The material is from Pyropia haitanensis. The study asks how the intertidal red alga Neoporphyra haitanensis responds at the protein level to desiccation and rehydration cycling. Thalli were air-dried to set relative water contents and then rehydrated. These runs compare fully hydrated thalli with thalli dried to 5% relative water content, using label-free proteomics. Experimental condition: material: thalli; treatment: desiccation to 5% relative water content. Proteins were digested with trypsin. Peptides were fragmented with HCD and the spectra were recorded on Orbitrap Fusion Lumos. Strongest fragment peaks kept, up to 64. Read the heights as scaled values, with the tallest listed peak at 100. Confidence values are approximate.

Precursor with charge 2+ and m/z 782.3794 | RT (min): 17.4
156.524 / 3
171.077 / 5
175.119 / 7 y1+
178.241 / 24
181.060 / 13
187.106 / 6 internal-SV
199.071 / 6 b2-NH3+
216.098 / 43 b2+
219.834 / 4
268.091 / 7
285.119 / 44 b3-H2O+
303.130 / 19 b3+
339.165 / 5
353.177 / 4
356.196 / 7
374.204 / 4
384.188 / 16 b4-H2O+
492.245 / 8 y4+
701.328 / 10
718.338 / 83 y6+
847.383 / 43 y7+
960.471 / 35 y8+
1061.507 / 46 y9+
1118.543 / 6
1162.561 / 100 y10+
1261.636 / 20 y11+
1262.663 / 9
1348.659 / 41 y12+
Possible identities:
#1 SQSVTTLEPESTER (almost certain)
Modifications: none | Share of listed intensity explained: 84% | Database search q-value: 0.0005 | Order not fixed by the main ion series: S1-Q2, P9-E10, S11-E13